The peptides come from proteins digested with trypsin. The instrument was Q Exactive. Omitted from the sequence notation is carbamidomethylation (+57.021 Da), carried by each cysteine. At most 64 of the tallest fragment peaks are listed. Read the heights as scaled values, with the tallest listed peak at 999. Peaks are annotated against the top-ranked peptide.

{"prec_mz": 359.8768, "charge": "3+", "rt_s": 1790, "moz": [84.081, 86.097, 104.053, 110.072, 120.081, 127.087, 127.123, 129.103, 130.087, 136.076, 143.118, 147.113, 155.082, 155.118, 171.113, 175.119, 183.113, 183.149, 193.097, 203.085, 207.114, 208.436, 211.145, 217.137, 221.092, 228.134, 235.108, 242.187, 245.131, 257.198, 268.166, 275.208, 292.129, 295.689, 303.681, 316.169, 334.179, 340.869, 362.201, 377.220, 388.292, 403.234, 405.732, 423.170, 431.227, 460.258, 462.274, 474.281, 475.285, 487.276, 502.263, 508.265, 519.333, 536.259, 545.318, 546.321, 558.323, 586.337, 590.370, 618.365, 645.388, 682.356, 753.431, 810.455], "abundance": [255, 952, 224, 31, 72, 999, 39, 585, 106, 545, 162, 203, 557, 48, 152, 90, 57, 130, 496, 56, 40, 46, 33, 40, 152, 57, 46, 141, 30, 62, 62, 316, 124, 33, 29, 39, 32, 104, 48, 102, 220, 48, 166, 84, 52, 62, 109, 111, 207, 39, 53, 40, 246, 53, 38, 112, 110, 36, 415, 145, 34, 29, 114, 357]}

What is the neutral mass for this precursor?
Subtract 1.00728 from the m/z and multiply the result by 3: 1076.609 Da.

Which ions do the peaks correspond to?
y1 (147.113) | y2 (275.208) | y3 (388.292) | y4 (519.333) | y5 (590.370) | y5++ (295.689) | y6 (753.431) | y6++ (377.220) | y7 (810.455) | y7++ (405.732) | y8++ (462.274) | y9+++ (340.869) | b2 (155.082) | b3 (268.166) | y1-H2O (129.103) | y1-NH3 (130.087) | y2-H2O (257.198) | a2 (127.087) | internal-LG-CO (143.118) | internal-LG (171.113) | internal-PL-CO (183.149) | internal-GY-CO (193.097) | internal-AM (203.085) | internal-YA-CO (207.114) | internal-PL (211.145) | internal-MI-CO (217.137) | internal-GY (221.092) | internal-YA (235.108) | internal-IK (242.187) | internal-MI (245.131) | internal-GYA (292.129) | internal-AMI (316.169) | internal-LGY (334.179) | internal-GYAM (423.170) | internal-PLGY (431.227) | imm(K-NH3) (84.081) | imm(L/I) (86.097) | imm(M) (104.053) | imm(Y) (136.076)

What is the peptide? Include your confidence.
  GPLGYAMIKK 0.99